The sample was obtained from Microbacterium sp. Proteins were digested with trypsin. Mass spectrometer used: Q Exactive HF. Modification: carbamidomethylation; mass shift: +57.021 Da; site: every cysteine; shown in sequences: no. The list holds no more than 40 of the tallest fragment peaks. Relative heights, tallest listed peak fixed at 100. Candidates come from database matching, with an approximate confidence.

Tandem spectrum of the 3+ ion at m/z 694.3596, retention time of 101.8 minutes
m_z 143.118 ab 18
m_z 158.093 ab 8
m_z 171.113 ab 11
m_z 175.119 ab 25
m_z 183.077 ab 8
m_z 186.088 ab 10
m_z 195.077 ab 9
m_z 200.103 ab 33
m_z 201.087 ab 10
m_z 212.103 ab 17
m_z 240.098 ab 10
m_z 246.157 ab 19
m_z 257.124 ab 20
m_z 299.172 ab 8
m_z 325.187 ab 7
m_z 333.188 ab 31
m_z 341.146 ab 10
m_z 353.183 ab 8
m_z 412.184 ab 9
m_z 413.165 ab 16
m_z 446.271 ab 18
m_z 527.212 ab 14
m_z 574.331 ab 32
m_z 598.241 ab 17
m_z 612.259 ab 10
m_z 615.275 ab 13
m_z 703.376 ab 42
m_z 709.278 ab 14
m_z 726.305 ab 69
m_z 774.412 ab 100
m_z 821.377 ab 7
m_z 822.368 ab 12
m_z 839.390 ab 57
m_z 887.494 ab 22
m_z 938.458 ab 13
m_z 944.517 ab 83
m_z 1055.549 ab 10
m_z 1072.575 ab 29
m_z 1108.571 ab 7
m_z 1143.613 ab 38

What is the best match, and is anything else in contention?
NPEADAQLVAQGIAEQLSAR (prob. 0.99)

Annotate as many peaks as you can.
143.118,internal VA-CO
158.093,y(1)-NH3
171.113,internal VA
175.119,y(1)
183.077,internal EA-H2O
186.088,internal QG
195.077,b(2)-NH3
200.103,internal AQ
201.087,internal EA
212.103,b(2)
246.157,y(2)
257.124,internal AQG
299.172,internal VAQ
333.188,y(3)
341.146,b(3)
412.184,b(4)
413.165,internal PEAD
446.271,y(4)
527.212,b(5)
574.331,y(5)
598.241,b(6)
612.259,internal PEADAQ
703.376,y(6)
709.278,b(7)-NH3
726.305,b(7)
774.412,y(7)
821.377,b(8)-H2O
822.368,b(8)-NH3
839.390,b(8)
887.494,y(8)
938.458,b(9)
944.517,y(9)
1055.549,y(10)-NH3
1072.575,y(10)
1143.613,y(11)

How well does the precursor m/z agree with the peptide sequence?
The calculated m/z is 694.3589, so the error is +1.0 ppm.

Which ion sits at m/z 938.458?
The ion b(9) accounts for m/z 938.458: the first 9 residues (NPEADAQLV), charge 1+.